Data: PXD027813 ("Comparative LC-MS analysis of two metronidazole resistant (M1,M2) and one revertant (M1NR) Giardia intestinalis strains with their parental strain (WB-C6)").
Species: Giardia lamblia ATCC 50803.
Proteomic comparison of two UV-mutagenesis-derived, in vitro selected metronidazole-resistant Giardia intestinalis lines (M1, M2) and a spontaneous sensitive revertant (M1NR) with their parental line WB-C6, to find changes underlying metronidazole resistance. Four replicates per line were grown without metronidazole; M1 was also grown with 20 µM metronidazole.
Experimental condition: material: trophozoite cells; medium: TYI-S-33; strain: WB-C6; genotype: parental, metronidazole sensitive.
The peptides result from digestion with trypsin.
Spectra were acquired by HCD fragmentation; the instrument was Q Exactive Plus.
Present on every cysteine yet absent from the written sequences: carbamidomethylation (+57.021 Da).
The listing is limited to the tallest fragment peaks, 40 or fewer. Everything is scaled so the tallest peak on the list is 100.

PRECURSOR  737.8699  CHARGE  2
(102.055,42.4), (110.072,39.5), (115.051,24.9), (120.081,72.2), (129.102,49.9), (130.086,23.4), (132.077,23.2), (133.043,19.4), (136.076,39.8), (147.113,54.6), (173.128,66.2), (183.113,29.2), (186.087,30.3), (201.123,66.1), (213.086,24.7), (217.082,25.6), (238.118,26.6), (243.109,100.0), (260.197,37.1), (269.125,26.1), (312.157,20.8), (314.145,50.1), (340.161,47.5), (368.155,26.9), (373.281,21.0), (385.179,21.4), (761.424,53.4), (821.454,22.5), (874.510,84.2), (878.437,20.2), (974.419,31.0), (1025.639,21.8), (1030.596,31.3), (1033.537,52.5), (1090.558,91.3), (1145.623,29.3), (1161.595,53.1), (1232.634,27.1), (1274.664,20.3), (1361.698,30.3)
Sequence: GGQAAGPDWDFILK (confident, 99%)
Modified residues: none
Formula: C68H99N17O20
Calculated mass: 1473.7252 Da
Intensity explained: 50%
Cleavages seen: 9 of 13
From protein: Alpha-12 giardin (GL50803_0010073, E2RTX8)
Observed mass: 1473.725 Da
Order taken from the database: P7-D8, W9-F11
Fragment assignments:
(102.055,42.4) none, (110.072,39.5) none, (115.051,24.9) b2, (120.081,72.2) imm. F, (129.102,49.9) y1-H2O, (130.086,23.4) y1-NH3, (132.077,23.2) none, (133.043,19.4) none, (136.076,39.8) none, (147.113,54.6) y1, (173.128,66.2) none, (183.113,29.2) none, (186.087,30.3) internal GQ, (201.123,66.1) none, (213.086,24.7) internal PD, (217.082,25.6) none, (238.118,26.6) none, (243.109,100.0) b3, (260.197,37.1) y2, (269.125,26.1) none, (312.157,20.8) none, (314.145,50.1) b4, (340.161,47.5) none, (368.155,26.9) b5-NH3, (373.281,21.0) y3, (385.179,21.4) b5, (761.424,53.4) none, (821.454,22.5) y6, (874.510,84.2) none, (878.437,20.2) none, (974.419,31.0) none, (1025.639,21.8) none, (1030.596,31.3) none, (1033.537,52.5) y8, (1090.558,91.3) y9, (1145.623,29.3) none, (1161.595,53.1) y10, (1232.634,27.1) y11, (1274.664,20.3) none, (1361.698,30.3) none